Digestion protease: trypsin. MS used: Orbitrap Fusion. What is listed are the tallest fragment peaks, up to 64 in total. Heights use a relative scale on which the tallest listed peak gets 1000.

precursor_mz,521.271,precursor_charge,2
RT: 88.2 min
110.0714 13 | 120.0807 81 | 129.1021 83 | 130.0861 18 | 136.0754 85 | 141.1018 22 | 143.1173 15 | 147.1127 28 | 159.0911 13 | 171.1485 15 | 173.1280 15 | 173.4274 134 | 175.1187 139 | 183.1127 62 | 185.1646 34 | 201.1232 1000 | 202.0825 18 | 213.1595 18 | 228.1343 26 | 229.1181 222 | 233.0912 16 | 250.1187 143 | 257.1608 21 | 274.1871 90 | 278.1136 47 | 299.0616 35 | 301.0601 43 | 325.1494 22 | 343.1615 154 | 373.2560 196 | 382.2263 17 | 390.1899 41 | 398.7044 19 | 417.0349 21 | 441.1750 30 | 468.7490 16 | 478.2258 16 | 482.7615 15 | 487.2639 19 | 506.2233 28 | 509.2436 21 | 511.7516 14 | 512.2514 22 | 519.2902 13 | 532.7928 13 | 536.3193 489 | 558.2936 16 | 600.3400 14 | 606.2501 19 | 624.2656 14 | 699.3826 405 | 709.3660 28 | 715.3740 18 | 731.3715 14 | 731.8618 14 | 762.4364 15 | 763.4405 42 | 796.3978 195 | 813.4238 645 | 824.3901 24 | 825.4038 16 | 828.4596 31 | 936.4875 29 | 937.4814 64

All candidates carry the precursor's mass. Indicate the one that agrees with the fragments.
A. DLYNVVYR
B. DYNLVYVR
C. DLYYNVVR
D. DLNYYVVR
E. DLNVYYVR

D.

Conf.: confident, 99%
Annotation: 175.1187 = y1 | 274.1871 = y2 | 373.2560 = y3 | 536.3193 = y4 | 699.3826 = y5 | 813.4238 = y6 | 229.1181 = b2 | 343.1615 = b3 | 506.2233 = b4 | 257.1608 = y2-NH3 | 519.2902 = y4-NH3 | 796.3978 = y6-NH3 | 398.7044 = y6-NH3²⁺ | 325.1494 = b3-H2O | 201.1232 = a2 | 478.2258 = a4 | 228.1343 = internal LN | 250.1187 = internal NY-CO | 278.1136 = internal NY | 441.1750 = internal NYY | 136.0754 = imm(Y)